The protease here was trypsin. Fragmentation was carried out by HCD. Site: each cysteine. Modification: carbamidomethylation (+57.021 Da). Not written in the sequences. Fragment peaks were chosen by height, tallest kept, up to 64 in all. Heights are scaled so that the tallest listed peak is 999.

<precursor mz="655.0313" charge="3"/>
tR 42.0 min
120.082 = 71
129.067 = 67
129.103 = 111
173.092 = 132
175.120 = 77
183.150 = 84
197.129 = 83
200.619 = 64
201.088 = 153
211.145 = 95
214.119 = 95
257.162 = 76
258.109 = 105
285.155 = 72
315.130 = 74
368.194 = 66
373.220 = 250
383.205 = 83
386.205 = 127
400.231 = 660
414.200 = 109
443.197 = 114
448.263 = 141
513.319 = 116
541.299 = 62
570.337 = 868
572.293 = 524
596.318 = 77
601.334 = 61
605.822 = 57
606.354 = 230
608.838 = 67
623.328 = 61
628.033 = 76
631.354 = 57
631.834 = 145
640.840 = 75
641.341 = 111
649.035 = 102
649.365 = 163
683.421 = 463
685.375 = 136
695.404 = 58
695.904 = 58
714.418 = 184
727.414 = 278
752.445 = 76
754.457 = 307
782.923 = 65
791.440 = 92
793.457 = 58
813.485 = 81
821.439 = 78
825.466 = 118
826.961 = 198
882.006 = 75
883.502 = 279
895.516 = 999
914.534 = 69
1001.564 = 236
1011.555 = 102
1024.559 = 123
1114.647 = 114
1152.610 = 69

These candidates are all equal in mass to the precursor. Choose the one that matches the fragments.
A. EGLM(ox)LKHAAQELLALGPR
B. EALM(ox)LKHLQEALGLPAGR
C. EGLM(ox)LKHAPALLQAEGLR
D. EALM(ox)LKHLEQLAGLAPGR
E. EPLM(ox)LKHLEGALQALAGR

B
For the b and y ions, the match counts are 3 for A, 16 for B, 1 for C, 14 for D and 1 for E.

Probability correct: 0.99
What each peak is:
* 129.067 = int(AG)
* 173.092 = a2+
* 175.120 = y1+
* 183.150 = int(LP-CO)
* 200.619 = y4++
* 201.088 = b2+
* 211.145 = int(LP)
* 257.162 = y5++
* 258.109 = int(QE)
* 383.205 = y4-NH3+
* 400.231 = y4+
* 443.197 = b4-H2O+
* 513.319 = y5+
* 570.337 = y6+
* 596.318 = b10-H2O++
* 631.354 = y12++
* 631.834 = b11-H2O++
* 640.840 = b11++
* 641.341 = b11++ 13C
* 649.035 = prec-H2O+++
* 649.365 = prec-H2O+++ 13C
* 683.421 = y7+
* 695.404 = y13++
* 695.904 = y13++ 13C
* 754.457 = y8+
* 821.439 = b7-H2O+
* 825.466 = y15++
* 882.006 = y16++
* 883.502 = y9+
* 1011.555 = y10+